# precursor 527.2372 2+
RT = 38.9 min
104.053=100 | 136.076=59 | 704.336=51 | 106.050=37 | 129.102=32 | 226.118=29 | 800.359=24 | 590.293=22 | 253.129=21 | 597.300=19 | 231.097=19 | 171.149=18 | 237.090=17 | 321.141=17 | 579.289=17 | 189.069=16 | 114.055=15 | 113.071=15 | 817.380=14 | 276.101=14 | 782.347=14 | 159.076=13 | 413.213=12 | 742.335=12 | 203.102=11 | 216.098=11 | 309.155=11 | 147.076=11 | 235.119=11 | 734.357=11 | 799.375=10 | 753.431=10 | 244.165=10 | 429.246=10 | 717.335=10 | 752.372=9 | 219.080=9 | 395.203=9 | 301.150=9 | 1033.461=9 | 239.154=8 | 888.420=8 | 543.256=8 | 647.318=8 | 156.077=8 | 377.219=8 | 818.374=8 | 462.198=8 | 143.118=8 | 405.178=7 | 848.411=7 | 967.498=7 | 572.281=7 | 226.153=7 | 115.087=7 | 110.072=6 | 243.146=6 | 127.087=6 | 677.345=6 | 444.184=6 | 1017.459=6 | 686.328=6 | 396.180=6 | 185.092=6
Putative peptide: [Acetyl]-ANKGPSYGMS
Match probability: 99%
Also possible: none
Mods: acetylation on the N-terminus | Elemental formula: C44H68N12O16S | Calculated mass: 1052.4597 Da | Share of listed intensity explained: 43% | Backbone bonds with an ion: 5 of 9 | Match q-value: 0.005 | Protein: Transgelin (Tagln, P37804) | Taxon: Mus musculus | Order not shown by the fragments: N2-G4, P5-S6, Y7-G8
Matched peaks: 106.050 is y1, 237.090 is y2, 114.055 is b1, 413.213 is b4, 597.300 is b6, 817.380 is b8, 219.080 is y2-H2O, 276.101 is y3-H2O, 405.178 is y8-NH3++, 462.198 is y9-NH3++, 395.203 is b4-H2O, 396.180 is b4-NH3, 579.289 is b6-H2O, 799.375 is b8-H2O, 800.359 is b8-NH3, 185.092 is int PS, 189.069 is int GM, 243.146 is int NK, 104.053 is immonium M, 136.076 is immonium Y

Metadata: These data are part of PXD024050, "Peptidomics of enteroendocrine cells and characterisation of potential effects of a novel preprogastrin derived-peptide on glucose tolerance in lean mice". Organism of origin: Mus musculus. Was there a digestion step? No, the peptides were measured without protease treatment. What were the spectra measured on? Q Exactive.